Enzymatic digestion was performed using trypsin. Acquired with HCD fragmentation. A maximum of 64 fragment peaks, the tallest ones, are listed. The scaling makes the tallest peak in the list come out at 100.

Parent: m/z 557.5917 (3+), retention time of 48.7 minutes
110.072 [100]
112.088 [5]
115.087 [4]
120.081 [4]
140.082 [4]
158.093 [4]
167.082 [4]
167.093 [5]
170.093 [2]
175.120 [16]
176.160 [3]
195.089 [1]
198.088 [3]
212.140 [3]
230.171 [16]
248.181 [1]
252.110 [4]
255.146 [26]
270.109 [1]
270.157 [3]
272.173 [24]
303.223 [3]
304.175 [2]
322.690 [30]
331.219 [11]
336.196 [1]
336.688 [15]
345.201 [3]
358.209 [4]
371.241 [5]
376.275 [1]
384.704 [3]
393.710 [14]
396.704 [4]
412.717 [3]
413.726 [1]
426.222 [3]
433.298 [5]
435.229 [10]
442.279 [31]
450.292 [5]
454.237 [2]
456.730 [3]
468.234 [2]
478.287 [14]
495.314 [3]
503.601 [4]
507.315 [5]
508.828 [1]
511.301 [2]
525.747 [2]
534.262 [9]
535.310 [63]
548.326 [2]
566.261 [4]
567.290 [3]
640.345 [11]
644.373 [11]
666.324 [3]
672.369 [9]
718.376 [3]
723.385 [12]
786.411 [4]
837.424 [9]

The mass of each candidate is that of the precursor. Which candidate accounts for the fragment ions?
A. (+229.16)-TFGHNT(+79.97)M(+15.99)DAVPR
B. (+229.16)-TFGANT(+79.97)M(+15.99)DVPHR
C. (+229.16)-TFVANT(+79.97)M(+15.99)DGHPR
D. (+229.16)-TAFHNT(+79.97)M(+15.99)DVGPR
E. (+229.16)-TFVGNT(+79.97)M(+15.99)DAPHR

(A)
Count of matched b and y ions: 11 for A, 4 for B, 4 for C, 3 for D and 3 for E.

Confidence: near certain
Marked peaks:
| m/z | ion |
|---|---|
| 175.120 | y1 +R |
| 272.173 | y2 +P |
| 371.241 | y3 +V |
| 442.279 | y4 +A |
| 331.219 | b1 +(+229.16)-T |
| 478.287 | b2 +F |
| 535.310 | b3 +G |
| 672.369 | b4 +H |
| 336.688 | b4++ |
| 786.411 | b5 +N |
| 393.710 | b5++ |
| 158.093 | y1-NH3 |
| 255.146 | y2-NH3 |
| 640.345 | y6-CH4SO |
| 384.704 | b5-H2O++ |
| 435.229 | b6-H3PO4++ |
| 566.261 | b8-H3PO4++ |
| 303.223 | a1 |
| 450.292 | a2 |
| 507.315 | a3 |
| 644.373 | a4 |
| 167.093 | GH-CO internal |
| 195.089 | GH internal |
| 252.110 | HN internal |
| 110.072 | imm(H) |
| 112.088 | imm(R-NH3) |
| 120.081 | imm(F) |
| 230.171 | intact tag |